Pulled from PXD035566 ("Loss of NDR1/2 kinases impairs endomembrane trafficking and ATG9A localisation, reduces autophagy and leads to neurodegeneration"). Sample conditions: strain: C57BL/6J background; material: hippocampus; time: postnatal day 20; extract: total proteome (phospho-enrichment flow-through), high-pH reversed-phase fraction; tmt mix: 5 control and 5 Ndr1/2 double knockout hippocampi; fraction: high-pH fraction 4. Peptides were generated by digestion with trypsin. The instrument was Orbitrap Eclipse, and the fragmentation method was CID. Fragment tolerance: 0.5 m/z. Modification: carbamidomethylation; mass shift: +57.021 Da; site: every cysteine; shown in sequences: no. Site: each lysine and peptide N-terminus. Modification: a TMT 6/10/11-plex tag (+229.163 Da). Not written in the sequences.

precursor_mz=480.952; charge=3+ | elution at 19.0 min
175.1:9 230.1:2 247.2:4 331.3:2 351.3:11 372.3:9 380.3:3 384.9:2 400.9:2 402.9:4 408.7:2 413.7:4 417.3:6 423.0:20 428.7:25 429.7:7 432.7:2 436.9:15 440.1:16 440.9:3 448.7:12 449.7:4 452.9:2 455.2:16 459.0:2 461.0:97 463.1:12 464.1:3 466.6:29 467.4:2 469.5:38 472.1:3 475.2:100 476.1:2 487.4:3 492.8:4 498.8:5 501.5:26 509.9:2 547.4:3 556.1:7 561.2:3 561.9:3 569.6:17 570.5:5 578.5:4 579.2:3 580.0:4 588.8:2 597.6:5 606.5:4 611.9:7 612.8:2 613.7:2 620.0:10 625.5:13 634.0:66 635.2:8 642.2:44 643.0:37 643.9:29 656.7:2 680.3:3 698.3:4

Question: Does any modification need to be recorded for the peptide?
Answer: No modifications to list.

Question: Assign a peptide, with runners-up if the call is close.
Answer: KREEHQR, probability 0.95

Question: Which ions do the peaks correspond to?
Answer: 475.2 is precursor-H2O^3 | 634.0 is b6^2 | 501.5 is b4^2 | 423.0 is b6^3 or y3-NH3 | 440.1 is y3 | 436.9 is b3^2 | 175.1 is y1 | 372.3 is b2^2 | 698.3 is y5

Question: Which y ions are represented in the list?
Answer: y1, y3 and y5.

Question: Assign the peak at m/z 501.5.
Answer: The ion b4^2 gives the peak at m/z 501.5; it corresponds to the first 4 residues (KREE), charge 2+.